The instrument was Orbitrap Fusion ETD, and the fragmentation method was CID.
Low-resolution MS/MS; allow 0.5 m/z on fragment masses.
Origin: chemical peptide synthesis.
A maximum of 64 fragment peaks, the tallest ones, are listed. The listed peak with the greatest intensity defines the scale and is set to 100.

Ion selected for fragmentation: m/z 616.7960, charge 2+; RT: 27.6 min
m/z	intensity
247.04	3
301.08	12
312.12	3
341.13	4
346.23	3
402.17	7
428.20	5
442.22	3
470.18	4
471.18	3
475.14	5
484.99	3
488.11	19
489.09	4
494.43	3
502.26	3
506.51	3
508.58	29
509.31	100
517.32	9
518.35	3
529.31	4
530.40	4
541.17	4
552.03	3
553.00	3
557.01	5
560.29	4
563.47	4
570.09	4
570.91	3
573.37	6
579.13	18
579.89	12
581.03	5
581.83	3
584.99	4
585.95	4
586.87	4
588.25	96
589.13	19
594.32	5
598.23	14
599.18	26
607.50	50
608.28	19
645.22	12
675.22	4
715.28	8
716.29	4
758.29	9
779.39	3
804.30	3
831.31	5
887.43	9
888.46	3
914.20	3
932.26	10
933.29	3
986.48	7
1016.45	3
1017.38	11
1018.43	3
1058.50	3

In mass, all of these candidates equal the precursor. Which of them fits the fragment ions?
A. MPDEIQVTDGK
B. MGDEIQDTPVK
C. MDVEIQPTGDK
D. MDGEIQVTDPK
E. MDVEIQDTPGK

E; MDVEIQDTPGK. Matches (b and y ions) = 3 for A, 0 for B, 11 for C, 2 for D and 14 for E.

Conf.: secure
Fragment matches: 588.25 [b5]; 607.50 [parent-H2O 2+]; 589.13 [b5 iso1]; 645.22 [y6]; 301.08 [y3]; 932.26 [b8]; 887.43 [y8]; 758.29 [y7]; 517.32 [y5]; 402.17 [y4]; 986.48 [y9]; 831.31 [b7]; 475.14 [b4]; 716.29 [b6]; 247.04 [b2]; 933.29 [b8 iso1]; 346.23 [b3]; 888.46 [y8 iso1]; 518.35 [y5 iso1]